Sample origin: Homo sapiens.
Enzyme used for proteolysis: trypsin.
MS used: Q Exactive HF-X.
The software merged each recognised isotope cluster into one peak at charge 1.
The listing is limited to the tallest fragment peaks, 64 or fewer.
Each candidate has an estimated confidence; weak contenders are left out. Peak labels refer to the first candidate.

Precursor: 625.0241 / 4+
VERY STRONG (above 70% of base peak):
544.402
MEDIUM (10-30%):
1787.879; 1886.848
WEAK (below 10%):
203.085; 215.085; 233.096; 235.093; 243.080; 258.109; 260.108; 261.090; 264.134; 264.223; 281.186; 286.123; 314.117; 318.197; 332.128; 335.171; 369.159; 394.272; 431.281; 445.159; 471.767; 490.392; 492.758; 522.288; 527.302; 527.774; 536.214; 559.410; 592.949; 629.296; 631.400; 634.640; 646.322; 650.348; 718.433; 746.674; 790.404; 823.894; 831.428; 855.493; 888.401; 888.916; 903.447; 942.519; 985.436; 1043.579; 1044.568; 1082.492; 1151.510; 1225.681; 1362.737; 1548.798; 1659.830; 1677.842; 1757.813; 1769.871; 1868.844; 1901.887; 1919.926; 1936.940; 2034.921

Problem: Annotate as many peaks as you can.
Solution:
* 318.197 = y2 +HR[Label:13C(6)]
* 431.281 = y3 +I
* 631.400 = y5 +SI
* 718.433 = y6 +S
* 855.493 = y7 +H
* 942.519 = y8 +S
* 471.767 = y8 2+
* 1043.579 = y9 +T
* 522.288 = y9 2+
* 823.894 = y14 2+
* 888.401 = y15 2+ +E
* 2034.921 = y17 +MQ
* 261.090 = b2 +EM
* 332.128 = b3 +A
* 1225.681 = y11-H3PO4
* 1362.737 = y12-H3PO4
* 1548.798 = y14-H3PO4
* 1677.842 = y15-H3PO4
* 1757.813 = y15-H2O
* 1886.848 = y16-NH3
* 903.447 = y16-H3PO4 2+
* 1936.940 = y17-H3PO4
* 243.080 = b2-H2O
* 314.117 = b3-H2O
* 445.159 = b4-H2O
* 233.096 = a2

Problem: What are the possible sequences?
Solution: EMAMMQEGEHT[Phospho]VTSHSSIIHR[Label:13C(6)], 0.99

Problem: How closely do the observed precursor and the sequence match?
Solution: -0.8 ppm, based on a calculated m/z of 625.0246.